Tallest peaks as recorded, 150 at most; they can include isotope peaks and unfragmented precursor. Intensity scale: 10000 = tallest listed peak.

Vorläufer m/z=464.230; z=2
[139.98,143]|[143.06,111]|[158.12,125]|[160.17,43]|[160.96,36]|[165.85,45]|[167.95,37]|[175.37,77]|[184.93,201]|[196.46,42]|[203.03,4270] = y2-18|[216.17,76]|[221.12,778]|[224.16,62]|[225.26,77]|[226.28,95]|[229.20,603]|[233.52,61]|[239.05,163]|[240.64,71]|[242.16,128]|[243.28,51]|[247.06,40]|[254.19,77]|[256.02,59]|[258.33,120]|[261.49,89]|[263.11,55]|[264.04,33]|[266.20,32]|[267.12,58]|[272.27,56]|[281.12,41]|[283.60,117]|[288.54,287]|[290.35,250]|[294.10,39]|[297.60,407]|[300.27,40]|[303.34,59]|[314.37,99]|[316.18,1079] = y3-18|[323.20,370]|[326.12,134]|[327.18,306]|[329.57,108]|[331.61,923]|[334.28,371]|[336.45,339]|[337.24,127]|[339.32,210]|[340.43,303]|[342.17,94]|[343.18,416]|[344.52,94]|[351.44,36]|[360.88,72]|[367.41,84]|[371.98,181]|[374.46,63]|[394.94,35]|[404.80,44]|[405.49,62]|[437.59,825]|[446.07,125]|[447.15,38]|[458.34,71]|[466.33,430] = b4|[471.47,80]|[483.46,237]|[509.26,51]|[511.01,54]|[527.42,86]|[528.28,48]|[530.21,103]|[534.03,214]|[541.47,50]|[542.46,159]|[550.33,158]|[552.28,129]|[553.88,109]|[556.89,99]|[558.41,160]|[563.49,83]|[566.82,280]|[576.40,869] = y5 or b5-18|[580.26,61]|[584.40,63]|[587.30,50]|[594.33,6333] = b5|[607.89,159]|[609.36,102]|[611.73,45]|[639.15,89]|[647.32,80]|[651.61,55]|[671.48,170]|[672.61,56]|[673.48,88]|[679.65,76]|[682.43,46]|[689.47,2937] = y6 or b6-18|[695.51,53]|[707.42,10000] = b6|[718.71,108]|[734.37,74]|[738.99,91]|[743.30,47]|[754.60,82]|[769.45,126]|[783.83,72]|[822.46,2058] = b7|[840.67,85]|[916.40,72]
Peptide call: HTLNQIDS (99%)
Modified residues: none
Elemental formula: C38H62N12O15
Calculated mass: 926.4458 Da
Share of listed intensity explained: 66%
Cleavages seen: 4 of 7
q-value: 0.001
Source protein: Alpha-2-HS-glycoprotein (AHSG, P12763)
Residues: 58-65
Observed mass: 926.445 Da
Termini: one end was not made by the enzyme
Order not fixed by the main ion series: H1-N4

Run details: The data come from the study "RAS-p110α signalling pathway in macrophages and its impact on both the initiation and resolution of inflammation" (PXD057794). The sample is from Mus musculus. Conditions of this sample: material: culture supernatant (secretome). The protease used was trypsin. The experiment used Q Exactive as its mass spectrometer. Low-resolution MS/MS; allow 0.5 m/z on fragment masses.